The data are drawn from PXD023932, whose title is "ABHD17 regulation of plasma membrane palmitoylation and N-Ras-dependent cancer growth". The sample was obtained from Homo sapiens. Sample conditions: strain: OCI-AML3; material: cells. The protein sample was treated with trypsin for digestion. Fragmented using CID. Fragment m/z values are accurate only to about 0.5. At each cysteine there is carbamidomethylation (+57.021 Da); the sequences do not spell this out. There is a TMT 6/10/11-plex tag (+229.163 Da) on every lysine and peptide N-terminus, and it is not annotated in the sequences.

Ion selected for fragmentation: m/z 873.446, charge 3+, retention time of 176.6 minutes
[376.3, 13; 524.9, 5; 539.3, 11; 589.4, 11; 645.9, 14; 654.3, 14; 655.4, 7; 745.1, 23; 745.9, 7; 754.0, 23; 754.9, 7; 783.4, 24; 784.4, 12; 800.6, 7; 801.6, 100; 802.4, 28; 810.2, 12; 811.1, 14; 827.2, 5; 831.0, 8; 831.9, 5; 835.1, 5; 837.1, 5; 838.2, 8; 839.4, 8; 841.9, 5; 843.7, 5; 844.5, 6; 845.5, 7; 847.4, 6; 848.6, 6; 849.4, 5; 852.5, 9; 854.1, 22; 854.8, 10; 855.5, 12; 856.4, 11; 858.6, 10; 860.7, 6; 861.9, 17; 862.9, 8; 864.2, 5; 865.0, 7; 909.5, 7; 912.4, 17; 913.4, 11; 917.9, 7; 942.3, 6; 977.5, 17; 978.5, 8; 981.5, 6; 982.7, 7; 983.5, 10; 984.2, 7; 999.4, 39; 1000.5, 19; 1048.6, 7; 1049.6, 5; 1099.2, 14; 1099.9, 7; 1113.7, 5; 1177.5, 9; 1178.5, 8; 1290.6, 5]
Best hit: TAFDEAIAELDTLSEES(+27.99)YK
Reliability: 90%
Molecular formula: C110[13C]8H182N22[15N]2O42
Calculated monoisotopic mass: 2617.3053 Da
Bond coverage: 11 of 18
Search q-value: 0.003
Protein: 14-3-3 protein zeta/delta (YWHAZ, P63104)
Residues the ladder does not order: T1-I7, D11-T12
Ion assignments:
376.3 → y1
539.3 → y2
589.4 → b9++
645.9 → b10++
654.3 → y3
655.4 → y3 M+1
745.1 → b12-H2O++
754.0 → b12++
783.4 → y4
784.4 → y4 M+1
801.6 → b13-H2O++
854.1 → b14++
909.5 → b15-H2O++
912.4 → y5
977.5 → b7
978.5 → b7 M+1
981.5 → y6-H2O
983.5 → b16++
999.4 → y6
1000.5 → y6 M+1
1048.6 → b8
1049.6 → b8 M+1
1177.5 → b9
1178.5 → b9 M+1
1290.6 → b10